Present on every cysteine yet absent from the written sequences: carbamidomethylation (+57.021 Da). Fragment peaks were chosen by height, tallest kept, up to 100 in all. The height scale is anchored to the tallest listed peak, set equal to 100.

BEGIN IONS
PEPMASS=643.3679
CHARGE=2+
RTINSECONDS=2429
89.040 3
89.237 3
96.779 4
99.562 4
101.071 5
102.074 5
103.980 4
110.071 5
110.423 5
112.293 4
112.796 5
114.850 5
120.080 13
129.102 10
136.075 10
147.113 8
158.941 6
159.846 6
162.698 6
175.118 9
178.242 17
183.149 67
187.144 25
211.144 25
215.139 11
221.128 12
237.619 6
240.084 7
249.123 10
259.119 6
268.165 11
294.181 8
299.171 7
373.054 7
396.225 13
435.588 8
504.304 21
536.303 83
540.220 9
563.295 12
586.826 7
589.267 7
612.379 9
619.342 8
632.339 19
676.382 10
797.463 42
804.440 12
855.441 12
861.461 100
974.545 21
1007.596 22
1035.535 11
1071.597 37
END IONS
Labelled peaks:
175.118: y1
563.295: y5
676.382: y6
804.440: y7
861.461: y8
974.545: y9
1071.597: y10
536.303: y10 2+
586.826: y11 2+
215.139: b2
612.379: y6-CH4SO
797.463: y8-CH4SO
1007.596: y10-CH4SO
504.304: y10-CH4SO 2+
294.181: b3-H2O
187.144: a2
183.149: internal PI-CO
211.144: internal PI
268.165: internal PIG
299.171: internal IGQ
396.225: internal PIGQ
101.071: Q immonium
Putative peptide: LTPIGQLM(+15.99)AGLR [99%]
Elemental formula: C56H100N16O16S; Stretches of unproven order: M8-L11

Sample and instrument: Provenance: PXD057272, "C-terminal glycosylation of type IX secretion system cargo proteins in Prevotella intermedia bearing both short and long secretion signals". The sample originates from Prevotella intermedia ATCC 25611 = DSM 20706. Sample details: strain: ATCC 25611; medium: brain-heart infusion and tryptic soy broth with hemin, vitamin K and cysteine; time: 24 h growth. The proteins were cleaved with trypsin. Spectra were acquired on Orbitrap Fusion Lumos.